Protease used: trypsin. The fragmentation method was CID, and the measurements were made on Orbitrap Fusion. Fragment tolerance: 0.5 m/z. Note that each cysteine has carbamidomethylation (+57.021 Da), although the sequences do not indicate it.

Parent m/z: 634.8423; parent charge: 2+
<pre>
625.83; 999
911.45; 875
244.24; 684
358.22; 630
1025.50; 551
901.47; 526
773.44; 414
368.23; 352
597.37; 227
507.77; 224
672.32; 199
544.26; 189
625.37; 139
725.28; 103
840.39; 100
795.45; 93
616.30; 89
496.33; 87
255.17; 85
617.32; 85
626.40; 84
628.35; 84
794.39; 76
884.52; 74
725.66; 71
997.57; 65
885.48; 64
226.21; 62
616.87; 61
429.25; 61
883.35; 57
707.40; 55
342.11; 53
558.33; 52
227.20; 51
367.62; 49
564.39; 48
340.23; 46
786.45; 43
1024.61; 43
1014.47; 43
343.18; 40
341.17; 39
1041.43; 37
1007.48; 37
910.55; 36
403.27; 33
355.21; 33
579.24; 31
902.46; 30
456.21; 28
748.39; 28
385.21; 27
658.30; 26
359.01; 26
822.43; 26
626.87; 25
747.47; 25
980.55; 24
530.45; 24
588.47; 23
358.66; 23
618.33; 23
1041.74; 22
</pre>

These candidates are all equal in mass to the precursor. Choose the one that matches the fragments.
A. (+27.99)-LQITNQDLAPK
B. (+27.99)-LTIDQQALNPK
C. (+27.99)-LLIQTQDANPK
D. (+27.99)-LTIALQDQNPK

Candidate C, (+27.99)-LLIQTQDANPK. Matched b and y ions stand at 3 for A, 5 for B, 18 for C and 5 for D.

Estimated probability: 0.90
Fragment annotation:
625.83	precursor-H2O++
911.45	b8
244.24	y2
358.22	y3
1025.50	b9
901.47	y8
773.44	y7
368.23	b3
597.37	b5
507.77	y9++
672.32	y6
544.26	y5
725.28	b6
840.39	b7
496.33	b4
255.17	b2
226.21	y2-H2O
429.25	y4
707.40	b6-H2O
564.39	y10++
1014.47	y9
1007.48	b9-H2O
902.46	y8 M+1
822.43	b7-H2O